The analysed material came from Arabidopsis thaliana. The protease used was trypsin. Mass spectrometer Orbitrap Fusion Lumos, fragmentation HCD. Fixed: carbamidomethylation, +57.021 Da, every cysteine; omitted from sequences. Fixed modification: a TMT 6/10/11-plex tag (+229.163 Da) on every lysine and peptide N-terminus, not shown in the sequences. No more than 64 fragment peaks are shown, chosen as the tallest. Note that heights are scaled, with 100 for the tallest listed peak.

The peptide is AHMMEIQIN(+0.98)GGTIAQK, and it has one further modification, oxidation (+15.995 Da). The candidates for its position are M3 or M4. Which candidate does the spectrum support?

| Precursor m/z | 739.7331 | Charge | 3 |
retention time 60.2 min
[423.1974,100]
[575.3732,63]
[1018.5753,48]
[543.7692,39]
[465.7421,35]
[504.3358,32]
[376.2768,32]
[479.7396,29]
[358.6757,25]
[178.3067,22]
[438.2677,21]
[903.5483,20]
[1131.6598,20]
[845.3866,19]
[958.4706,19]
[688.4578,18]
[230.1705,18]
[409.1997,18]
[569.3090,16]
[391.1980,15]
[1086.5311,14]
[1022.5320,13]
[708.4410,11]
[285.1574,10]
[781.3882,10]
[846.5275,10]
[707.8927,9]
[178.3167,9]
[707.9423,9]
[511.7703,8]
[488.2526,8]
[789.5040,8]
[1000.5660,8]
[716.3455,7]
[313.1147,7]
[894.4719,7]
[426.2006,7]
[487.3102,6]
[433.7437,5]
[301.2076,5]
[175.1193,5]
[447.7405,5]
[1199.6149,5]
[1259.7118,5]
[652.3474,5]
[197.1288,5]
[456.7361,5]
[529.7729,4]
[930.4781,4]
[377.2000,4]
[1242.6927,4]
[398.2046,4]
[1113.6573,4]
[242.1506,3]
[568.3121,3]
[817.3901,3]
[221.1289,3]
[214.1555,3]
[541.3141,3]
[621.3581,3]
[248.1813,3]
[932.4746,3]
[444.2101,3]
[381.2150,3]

The modified residue is M4: AHMM(+15.99)EIQIN(+0.98)GGTIAQK. The observation of b3++ at 285.1574 and b3 at 569.3090 is consistent with M4 and inconsistent with M3.

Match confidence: 99%
Peak assignments:
  376.2768 y1 +K
  504.3358 y2 +Q
  575.3732 y3 +A
  688.4578 y4 +I
  789.5040 y5 +T
  846.5275 y6 +G
  903.5483 y7 +G
  1018.5753 y8 +N(+0.98)
  1131.6598 y9 +I
  1259.7118 y10 +Q
  301.2076 b1 +A
  438.2677 b2 +H
  569.3090 b3 +M
  285.1574 b3++
  716.3455 b4 +M(+15.99)
  358.6757 b4++
  845.3866 b5 +E
  423.1974 b5++
  958.4706 b6 +I
  479.7396 b6++
  1086.5311 b7 +Q
  543.7692 b7++
  1199.6149 b8 +I
  487.3102 y2-NH3
  1000.5660 y8-H2O
  1113.6573 y9-H2O
  1242.6927 y10-NH3
  621.3581 y10-H2O++
  652.3474 b4-CH4SO
  781.3882 b5-CH4SO
  894.4719 b6-CH4SO
  1022.5320 b7-CH4SO
  541.3141 a3
  817.3901 a5
  930.4781 a6
  214.1555 int. IQ-CO
  242.1506 int. IQ
  230.1705 intact tag